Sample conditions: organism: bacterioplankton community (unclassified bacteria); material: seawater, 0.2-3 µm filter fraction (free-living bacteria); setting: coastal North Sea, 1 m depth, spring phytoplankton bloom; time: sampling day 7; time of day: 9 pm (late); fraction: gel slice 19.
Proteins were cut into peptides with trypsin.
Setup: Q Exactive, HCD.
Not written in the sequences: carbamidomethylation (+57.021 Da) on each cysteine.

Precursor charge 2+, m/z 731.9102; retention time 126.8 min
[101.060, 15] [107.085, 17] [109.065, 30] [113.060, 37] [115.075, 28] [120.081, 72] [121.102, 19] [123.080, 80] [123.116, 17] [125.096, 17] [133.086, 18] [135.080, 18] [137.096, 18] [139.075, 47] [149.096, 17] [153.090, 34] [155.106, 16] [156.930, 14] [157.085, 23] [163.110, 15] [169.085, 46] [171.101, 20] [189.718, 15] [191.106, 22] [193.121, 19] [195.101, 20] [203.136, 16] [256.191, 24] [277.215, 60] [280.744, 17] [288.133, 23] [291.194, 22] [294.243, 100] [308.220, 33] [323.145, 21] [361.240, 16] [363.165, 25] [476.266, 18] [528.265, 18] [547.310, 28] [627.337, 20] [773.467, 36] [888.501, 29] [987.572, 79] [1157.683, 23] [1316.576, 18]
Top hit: GTFGIVDILADITK
ID confidence: 0.50
Other possibilities: GTFGIVDILADLTK (confidence 0.50)
These differ only by I and L, which have the same mass.
Precursor neutral mass: 1461.806 Da
Ions assigned (first sequence): 361.24 [y3] | 476.27 [y4] | 547.31 [y5] | 773.47 [y7] | 888.50 [y8] | 987.57 [y9] | 1157.68 [y11] | 363.17 [b4] | 288.13 [b3-H2O] | 120.08 [imm. F]